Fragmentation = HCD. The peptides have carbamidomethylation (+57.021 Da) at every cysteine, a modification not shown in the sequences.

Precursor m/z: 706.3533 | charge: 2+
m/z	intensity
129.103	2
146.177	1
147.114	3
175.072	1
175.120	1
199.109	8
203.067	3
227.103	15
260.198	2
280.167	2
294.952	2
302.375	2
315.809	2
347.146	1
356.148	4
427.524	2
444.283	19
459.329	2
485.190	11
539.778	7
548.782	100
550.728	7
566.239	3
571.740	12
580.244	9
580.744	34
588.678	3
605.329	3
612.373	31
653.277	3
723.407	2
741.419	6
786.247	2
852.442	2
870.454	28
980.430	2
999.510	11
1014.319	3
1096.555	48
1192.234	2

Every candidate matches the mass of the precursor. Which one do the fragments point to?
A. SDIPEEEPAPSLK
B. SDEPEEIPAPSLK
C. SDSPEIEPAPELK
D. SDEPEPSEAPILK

SDIPEEEPAPSLK, choice A.

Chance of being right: 99%
Matched peaks: 129.10 (y1-H2O), 147.11 (y1), 175.07 (a2), 199.11 (PE-CO internal), 203.07 (b2), 227.10 (PE internal), 260.20 (y2), 356.15 (PEE internal), 444.28 (y4), 485.19 (PEEE internal), 539.78 (y10-H2O++), 548.78 (y10++), 605.33 (y11++), 612.37 (y6), 653.28 (b6-H2O), 723.41 (y7-H2O), 741.42 (y7), 852.44 (y8-H2O), 870.45 (y8), 999.51 (y9), 1096.56 (y10)